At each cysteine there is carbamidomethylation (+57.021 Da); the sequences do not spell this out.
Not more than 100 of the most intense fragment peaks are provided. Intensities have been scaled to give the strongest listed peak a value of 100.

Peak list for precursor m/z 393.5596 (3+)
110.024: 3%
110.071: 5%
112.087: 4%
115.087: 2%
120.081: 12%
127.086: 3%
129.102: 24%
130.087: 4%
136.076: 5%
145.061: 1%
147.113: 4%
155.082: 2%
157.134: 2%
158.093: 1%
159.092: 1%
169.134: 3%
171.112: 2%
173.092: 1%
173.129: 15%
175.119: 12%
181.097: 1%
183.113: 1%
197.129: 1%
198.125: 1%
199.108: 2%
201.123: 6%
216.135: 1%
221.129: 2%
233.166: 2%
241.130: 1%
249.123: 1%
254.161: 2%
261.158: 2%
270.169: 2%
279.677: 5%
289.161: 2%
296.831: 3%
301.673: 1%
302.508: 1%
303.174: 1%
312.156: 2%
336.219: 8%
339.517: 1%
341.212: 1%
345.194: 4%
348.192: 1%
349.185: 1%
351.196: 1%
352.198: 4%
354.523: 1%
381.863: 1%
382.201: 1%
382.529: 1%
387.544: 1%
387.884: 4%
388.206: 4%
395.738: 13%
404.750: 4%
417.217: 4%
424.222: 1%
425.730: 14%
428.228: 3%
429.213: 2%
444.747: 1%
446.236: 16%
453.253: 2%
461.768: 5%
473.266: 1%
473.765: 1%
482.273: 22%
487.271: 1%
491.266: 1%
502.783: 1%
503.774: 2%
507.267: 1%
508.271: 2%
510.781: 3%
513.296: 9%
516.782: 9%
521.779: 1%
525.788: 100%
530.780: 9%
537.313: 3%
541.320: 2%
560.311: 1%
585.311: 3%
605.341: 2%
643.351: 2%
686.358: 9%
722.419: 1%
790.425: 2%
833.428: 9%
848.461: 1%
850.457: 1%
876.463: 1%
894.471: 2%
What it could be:
* KSLFTRPSSR (firm)
Calculated monoisotopic mass: 1177.6568 Da; Bond coverage: 8 of 9; Neutral mass: 1177.657 Da
Fragment matches:
y9^2 525.788
y8^2 482.273
y4 446.236
SL-CO internal 173.129
y7^2 425.730
imm(F) 120.081
y1 175.119
y6-NH3 686.358
y7-NH3 833.428
y9-H2O^2 516.782
SL internal 201.123
p-NH3^3 387.884
y6^2 352.198
y7-NH3^2 417.217
imm(R-NH3) 112.087
y5-NH3 585.311
y4-H2O 428.228
LF-CO internal 233.166
RP internal 254.161
FT-CO internal 221.129
LF internal 261.158
y4-NH3 429.213
b2-NH3 199.108
y8-NH3^2 473.765
b2 216.135
y1-NH3 158.093
b2-H2O 198.125
b9^2 502.783
y8-H2O^2 473.266
SLF internal 348.192
y7 850.457
y3 349.185
SL-H2O internal 183.113
FT internal 249.123
y5^2 301.673
b5-NH3 560.311

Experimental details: Sample details: run type: standard. Fragmentation used: HCD. The peptides are synthetic standards.